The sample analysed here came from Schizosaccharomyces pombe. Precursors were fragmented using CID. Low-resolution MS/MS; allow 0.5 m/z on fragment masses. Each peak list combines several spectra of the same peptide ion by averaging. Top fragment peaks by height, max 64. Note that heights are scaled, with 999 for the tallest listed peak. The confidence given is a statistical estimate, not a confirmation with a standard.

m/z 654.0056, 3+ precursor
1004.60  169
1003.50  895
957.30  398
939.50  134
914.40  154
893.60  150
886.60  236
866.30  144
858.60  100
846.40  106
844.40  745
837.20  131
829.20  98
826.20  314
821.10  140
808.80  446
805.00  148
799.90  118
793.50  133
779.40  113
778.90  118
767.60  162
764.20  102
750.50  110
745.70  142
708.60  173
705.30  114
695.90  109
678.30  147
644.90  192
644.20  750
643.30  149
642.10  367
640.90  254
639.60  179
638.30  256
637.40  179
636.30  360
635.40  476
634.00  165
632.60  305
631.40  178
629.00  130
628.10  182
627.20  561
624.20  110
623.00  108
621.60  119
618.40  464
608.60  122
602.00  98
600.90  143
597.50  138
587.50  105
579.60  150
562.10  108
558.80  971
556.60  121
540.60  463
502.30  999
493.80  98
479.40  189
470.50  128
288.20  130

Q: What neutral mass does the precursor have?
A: 1958.995 Da = 3 × (m/z − 1.00728).

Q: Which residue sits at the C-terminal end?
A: Arginine (R)

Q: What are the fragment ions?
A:
288.20: y2
678.30: y5
793.50: y6
1003.50: y8
502.30: y8^2
558.80: y9^2
608.60: y10^2
644.20: y11^2
708.60: y12^2
829.20: y15^2
886.60: y16^2
844.40: b9
957.30: b10
479.40: b10^2
642.10: b13^2
779.40: b15^2
837.20: b16^2
893.60: b17^2
1004.60: y8 13C

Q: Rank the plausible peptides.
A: STDLGAEAVLPLDFQDLR
Estimated probability: 99%

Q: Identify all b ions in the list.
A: b9, b10, b13, b15, b16 and b17.

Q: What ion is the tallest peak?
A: Peak m/z 502.30 -> y8^2: the last 8 residues (PLDFQDLR), charge 2+.

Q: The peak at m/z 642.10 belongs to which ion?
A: m/z 642.10 is b13^2: the first 13 residues (STDLGAEAVLPLD), charge 2+.

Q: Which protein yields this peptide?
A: Glucosidase 2 subunit beta (gtb1, Q9USH8), residues 193 to 210.